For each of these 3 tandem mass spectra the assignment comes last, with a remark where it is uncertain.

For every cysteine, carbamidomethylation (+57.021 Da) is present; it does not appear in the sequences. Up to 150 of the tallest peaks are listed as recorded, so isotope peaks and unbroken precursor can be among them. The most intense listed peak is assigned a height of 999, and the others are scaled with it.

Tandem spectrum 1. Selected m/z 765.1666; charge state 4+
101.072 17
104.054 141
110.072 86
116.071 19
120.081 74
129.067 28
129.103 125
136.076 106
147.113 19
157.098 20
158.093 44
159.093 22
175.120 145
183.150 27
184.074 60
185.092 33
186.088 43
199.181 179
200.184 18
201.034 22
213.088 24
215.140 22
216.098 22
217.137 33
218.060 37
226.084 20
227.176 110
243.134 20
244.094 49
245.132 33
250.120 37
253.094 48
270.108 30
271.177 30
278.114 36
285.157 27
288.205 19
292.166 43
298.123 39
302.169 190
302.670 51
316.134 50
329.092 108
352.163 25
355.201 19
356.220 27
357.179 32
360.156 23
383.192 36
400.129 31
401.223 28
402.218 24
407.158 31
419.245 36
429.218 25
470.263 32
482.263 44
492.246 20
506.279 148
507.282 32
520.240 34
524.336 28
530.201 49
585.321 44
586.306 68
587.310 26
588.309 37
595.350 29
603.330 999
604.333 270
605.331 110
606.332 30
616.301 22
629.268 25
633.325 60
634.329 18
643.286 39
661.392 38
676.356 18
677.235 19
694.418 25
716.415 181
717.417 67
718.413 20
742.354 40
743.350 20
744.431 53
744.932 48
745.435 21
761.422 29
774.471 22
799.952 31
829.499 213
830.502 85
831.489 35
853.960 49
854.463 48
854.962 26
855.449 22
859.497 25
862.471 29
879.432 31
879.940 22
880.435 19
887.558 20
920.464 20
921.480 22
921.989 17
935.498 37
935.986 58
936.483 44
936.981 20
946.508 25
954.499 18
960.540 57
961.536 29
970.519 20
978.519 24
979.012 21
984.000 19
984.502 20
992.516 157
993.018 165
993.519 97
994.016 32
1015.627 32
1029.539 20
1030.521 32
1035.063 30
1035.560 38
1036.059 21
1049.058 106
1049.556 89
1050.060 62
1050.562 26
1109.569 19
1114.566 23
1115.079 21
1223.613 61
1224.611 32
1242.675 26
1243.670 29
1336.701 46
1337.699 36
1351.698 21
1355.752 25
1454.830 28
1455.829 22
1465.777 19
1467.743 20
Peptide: ILENYKPGDIVIVHDYNLMLLPSMLR as its M+1 isotope (99%)
Taxon: Neurospora crassa
Neutral mass: 3056.637 Da (M+1 peak)
Residues whose order the peaks leave open: P7-D9, I10-V11, H14-D15
Fragment ions: 603.33 -> y5, 604.33 -> y5 isotope, 829.50 -> y7, 302.17 -> y5²⁺, 716.42 -> y6, 199.18 -> a2, 993.02 -> b17²⁺ isotope, 992.52 -> b17²⁺, 506.28 -> y4, 175.12 -> y1, 104.05 -> M immonium, 227.18 -> b2, 605.33 -> a5, 1049.06 -> b18²⁺, 136.08 -> Y immonium, 993.52 -> b17²⁺ 2nd isotope, 1049.56 -> b18²⁺ isotope, 110.07 -> H immonium, 830.50 -> y7 isotope, 586.31 -> y5-NH3, 717.42 -> y6 isotope, 1050.06 -> b18²⁺ 2nd isotope, 633.33 -> b5, 960.54 -> y8, 302.67 -> y5²⁺ isotope, 316.13 -> PSM internal, 244.09 -> EN internal, 853.96 -> b15²⁺, 530.20 -> HDYN internal, 253.09 -> HD internal, 854.46 -> b15²⁺ isotope, 482.26 -> PGDIV internal, 585.32 -> y5-H2O, 158.09 -> y1-NH3, 292.17 -> YK internal, 298.12 -> PSM-H2O internal, 250.12 -> NY-CO internal, 935.50 -> b16²⁺, 383.19 -> PGDI internal, 419.25 -> y3, 278.11 -> NY internal, 520.24 -> LENY internal, 245.13 -> y4-NH3²⁺, 185.09 -> PS internal, 507.28 -> y4 isotope, 994.02 -> b17²⁺ 3rd isotope, 357.18 -> LEN internal, 470.26 -> b4, 1030.52 -> b9, 407.16 -> ENY internal, 270.11 -> PGD internal, 606.33 -> a5 isotope, 271.18 -> y2-NH3, 1243.67 -> b11 isotope, 595.35 -> PGDIVI internal, 961.54 -> y8 isotope, 761.42 -> b6, 1454.83 -> b13, 356.22 -> b3, 854.96 -> b15²⁺ 2nd isotope, 1242.68 -> b11, 587.31 -> y5-NH3 isotope, 1050.56 -> b18²⁺ 3rd isotope, 429.22 -> LPSM internal, 352.16 -> VHD internal, 1355.75 -> b12, 402.22 -> y3-NH3, 216.10 -> EN-CO internal, 215.14 -> LE-CO internal, 616.30 -> b5-NH3, 1455.83 -> b13 isotope, 243.13 -> LE internal, 226.08 -> EN-H2O internal, 157.10 -> PS-CO internal, 984.50 -> b17-NH3²⁺ isotope, 288.21 -> y2, 984.00 -> b17-NH3²⁺, 634.33 -> b5 isotope, 200.18 -> a2 isotope

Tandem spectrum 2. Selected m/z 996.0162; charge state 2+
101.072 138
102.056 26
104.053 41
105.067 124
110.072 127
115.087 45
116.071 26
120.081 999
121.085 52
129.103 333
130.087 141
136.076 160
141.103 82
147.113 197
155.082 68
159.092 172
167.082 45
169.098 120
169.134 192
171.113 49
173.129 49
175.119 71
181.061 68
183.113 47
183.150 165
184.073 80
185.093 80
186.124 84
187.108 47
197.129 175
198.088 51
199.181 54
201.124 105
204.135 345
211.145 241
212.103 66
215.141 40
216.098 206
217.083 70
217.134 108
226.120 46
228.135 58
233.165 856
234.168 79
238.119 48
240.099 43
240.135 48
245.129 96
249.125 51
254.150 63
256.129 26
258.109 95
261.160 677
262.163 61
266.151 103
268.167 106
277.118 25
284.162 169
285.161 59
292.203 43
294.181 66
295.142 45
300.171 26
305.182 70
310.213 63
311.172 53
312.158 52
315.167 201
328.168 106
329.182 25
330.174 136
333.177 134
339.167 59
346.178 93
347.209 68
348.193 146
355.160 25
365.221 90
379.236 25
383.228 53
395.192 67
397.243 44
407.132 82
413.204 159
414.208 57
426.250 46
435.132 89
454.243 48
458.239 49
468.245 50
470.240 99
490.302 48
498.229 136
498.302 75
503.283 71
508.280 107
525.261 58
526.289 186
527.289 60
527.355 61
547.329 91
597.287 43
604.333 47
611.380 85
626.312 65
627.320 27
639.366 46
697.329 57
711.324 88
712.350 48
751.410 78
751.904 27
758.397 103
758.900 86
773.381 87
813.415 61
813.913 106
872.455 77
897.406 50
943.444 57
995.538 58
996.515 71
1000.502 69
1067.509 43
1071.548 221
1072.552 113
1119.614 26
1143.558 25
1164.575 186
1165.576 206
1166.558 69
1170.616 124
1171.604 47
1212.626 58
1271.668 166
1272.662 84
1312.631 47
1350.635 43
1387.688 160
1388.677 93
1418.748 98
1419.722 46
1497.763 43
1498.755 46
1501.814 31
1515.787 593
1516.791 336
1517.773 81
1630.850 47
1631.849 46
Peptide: FLSQPFTVAQVFTGIEGK with a sodium ion in place of a proton (+21.982 Da); the site is not settled (90%)
Taxon: Neurospora crassa
Neutral mass: 1990.018 Da
Fragment ions: 120.08 -> F immonium, 233.17 -> a2, 261.16 -> b2, 1515.79 -> y14, 204.14 -> y2, 1516.79 -> y14 isotope, 129.10 -> y1-H2O, 1071.55 -> y10, 216.10 -> SQ internal, 147.11 -> y1, 1271.67 -> y12, 348.19 -> b3, 130.09 -> y1-NH3, 101.07 -> Q immonium, 1170.62 -> y11, 1072.55 -> y10 isotope, 217.13 -> PF-CO internal, 328.17 -> PFT-H2O internal, 813.91 -> y15-NH3²⁺, 201.12 -> LS internal, 758.40 -> y14²⁺, 1418.75 -> y13, 245.13 -> PF internal, 346.18 -> PFT internal, 773.38 -> y7, 758.90 -> y14²⁺ isotope, 186.12 -> y2-H2O, 1272.66 -> y12 isotope, 234.17 -> a2 isotope, 872.46 -> y8, 1000.50 -> y9, 626.31 -> y6, 813.42 -> y15-H2O²⁺, 262.16 -> b2 isotope, 228.14 -> QV internal, 525.26 -> y5, 311.17 -> LSQ-H2O internal, 121.09 -> F immonium isotope, 249.13 -> FT internal, 198.09 -> SQ-H2O internal, 468.25 -> y4, 458.24 -> b4-H2O, 173.13 -> LS-CO internal, 171.11 -> VA internal, 187.11 -> y2-NH3, 183.11 -> LS-H2O internal, 1498.76 -> y14-NH3, 226.12 -> QP internal, 1497.76 -> y14-H2O, 627.32 -> y6 isotope, 355.16 -> y3, 329.18 -> LSQ internal

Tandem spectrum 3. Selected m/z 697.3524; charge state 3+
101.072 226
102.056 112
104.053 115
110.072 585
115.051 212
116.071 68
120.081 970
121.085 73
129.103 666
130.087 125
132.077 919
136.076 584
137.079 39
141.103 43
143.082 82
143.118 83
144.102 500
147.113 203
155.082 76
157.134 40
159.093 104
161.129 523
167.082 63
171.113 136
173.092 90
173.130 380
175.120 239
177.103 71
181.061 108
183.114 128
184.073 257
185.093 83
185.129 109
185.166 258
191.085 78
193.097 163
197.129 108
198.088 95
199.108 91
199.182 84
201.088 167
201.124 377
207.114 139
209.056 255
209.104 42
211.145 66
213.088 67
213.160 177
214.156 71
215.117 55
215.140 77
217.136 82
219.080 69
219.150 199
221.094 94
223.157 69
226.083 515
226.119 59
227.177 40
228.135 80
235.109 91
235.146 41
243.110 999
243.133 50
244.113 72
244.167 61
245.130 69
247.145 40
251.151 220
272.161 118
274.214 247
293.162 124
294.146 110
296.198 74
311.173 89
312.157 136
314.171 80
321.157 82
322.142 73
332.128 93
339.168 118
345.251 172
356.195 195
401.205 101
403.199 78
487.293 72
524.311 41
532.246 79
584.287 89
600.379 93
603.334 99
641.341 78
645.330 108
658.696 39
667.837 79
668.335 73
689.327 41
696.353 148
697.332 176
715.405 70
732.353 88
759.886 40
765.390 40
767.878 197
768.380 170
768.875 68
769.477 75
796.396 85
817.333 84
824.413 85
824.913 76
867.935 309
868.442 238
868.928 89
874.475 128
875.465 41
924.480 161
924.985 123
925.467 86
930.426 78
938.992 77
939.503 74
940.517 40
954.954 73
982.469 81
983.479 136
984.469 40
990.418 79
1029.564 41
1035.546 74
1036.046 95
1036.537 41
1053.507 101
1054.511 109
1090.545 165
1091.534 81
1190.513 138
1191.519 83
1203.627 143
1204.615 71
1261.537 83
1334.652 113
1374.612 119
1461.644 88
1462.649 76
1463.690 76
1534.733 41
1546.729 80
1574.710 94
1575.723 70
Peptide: no peptide assigned
Neutral mass: 2089.035 Da

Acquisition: Species sampled: Neurospora crassa. Recorded for this sample: strain: FGSC 2489; genotype: wild type; medium: Vogel's salts, pre-grown on 2% sucrose; treatment: cellobiose; dose: 0.5%; time: 2 minute. Protease used: trypsin. MS/MS acquired on Q Exactive.